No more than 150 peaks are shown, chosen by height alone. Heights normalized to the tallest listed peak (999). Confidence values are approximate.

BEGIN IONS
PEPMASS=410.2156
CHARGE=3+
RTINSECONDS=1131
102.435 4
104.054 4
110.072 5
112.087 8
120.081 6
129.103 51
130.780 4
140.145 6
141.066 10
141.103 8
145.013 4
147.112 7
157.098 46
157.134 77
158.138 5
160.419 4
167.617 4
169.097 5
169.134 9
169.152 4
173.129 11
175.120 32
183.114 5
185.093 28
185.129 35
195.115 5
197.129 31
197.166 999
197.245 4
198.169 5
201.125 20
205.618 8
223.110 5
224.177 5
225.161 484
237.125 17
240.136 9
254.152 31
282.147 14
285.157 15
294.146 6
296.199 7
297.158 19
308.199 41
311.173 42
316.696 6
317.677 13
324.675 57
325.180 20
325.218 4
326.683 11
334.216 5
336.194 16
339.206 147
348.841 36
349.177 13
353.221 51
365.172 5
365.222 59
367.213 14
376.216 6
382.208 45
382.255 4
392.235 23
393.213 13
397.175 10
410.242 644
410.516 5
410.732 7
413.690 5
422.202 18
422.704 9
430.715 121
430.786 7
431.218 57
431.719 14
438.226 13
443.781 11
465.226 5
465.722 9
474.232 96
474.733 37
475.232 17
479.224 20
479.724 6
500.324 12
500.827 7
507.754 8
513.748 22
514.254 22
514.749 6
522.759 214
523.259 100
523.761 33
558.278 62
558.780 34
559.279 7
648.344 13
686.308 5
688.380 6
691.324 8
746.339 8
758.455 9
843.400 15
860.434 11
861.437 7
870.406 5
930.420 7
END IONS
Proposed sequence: IAPSPDWMRR (99%)
Mods: none
Chemical formula: C54H85N17O14S
Explained intensity: 28%
Bond coverage: 6 of 9
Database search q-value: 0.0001
Protein match: Phenylalanine--tRNA ligase beta subunit (pheT, A0A8S0WEA0)
Location: 235-244
Protein's organism: Acididesulfobacillus acetoxydans
Measured neutral mass: 1227.625 Da
Peak assignments: 104.05 imm. M; 112.09 imm. R-17; 157.13 a_2; 158.14 a_2 isotope; 175.12 y_1; 185.13 b_2; 282.15 int PSP; 324.68 y_4^2+; 325.18 y_4^2+ isotope; 348.84 y_8^3+; 349.18 y_8^3+ isotope; 397.18 int PSPD; 422.20 y_6-17^2+; 422.70 y_6-17^2+ isotope; 430.72 y_6^2+; 431.22 y_6^2+ isotope; 431.72 y_6^2+ 2nd isotope; 465.23 y_7-18^2+; 465.72 y_7-17^2+; 474.23 y_7^2+; 474.73 y_7^2+ isotope; 475.23 y_7^2+ 2nd isotope; 513.75 y_8-18^2+; 514.25 y_8-18^2+ isotope; 522.76 y_8^2+; 523.26 y_8^2+ isotope; 523.76 y_8^2+ 2nd isotope; 558.28 y_9^2+; 558.78 y_9^2+ isotope; 559.28 y_9^2+ 2nd isotope; 648.34 y_4; 686.31 int PDWMR; 746.34 y_5-17; 843.40 y_6-17

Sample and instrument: The sample was sourced from Acididesulfobacillus acetoxydans. Conditions of this sample: strain: DSM 29876; material: cells; medium: anoxic basal medium with glycerol and yeast extract; time: mid-exponential phase; treatment: sulfate as electron acceptor (20 mM sulfate). The proteins underwent trypsin digestion. Run on Orbitrap Exploris 480, fragmented with HCD.